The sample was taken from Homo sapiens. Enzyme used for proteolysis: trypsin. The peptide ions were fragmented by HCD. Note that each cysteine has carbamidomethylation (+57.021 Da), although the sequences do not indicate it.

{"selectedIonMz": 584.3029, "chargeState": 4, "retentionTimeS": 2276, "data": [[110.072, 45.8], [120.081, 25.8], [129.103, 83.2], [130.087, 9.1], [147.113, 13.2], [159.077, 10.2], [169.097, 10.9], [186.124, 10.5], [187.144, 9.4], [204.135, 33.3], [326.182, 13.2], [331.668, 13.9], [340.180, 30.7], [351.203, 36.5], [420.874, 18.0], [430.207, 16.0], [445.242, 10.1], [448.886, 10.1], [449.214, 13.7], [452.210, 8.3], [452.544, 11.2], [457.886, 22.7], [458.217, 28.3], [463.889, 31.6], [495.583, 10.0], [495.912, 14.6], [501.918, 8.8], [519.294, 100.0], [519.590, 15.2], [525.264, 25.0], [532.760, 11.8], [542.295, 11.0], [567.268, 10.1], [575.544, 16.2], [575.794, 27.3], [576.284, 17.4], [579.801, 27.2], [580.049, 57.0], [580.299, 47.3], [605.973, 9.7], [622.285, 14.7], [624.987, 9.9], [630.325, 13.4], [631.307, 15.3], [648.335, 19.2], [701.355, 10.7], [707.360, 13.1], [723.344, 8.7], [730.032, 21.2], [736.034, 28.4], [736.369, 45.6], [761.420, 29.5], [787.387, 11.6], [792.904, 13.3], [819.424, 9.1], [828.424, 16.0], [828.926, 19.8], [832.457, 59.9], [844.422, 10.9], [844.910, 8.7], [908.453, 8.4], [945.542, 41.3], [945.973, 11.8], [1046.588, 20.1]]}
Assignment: KSAASPHAGQESHTLALEPAFGK
Probability correct: 99%
PTMs: none
Elemental formula: C102H160N30O33
From protein: T-complex protein 10A homolog 1 (TCP10L, Q8TDR4)
Precursor neutral mass: 2333.182 Da
Stretches of unproven order: S2-S5, G9-E11, S12-H13, P19-A20
What each peak is:
y1	147.113
y2	204.135
y3	351.203
y5	519.294
y6	648.335
y7	761.420
y8	832.457
y9	945.542
y10	1046.588
y15^2+	792.904
y16^2+	828.424
y22^3+	736.034
b5	445.242
b6	542.295
b7^2+	340.180
b11^2+	532.760
b13^3+	430.207
b14^3+	463.889
b16^2+	787.387
b16^3+	525.264
b18^2+	908.453
b18^3+	605.973
b22^3+	730.032
y1-H2O	129.103
y1-NH3	130.087
y2-H2O	186.124
y6-H2O	630.325
y6-NH3	631.307
y16-H2O^2+	819.424
b7-NH3^2+	331.668
b12-H2O^2+	567.268
parent-H2O^4+	579.801
parent-NH3^4+	580.049
int(SA)	159.077
int(PA)	169.097
immonium H	110.072
immonium F	120.081
parent-NH3^4+ isotope	580.299
y22^3+ isotope	736.369
y16^2+ isotope	828.926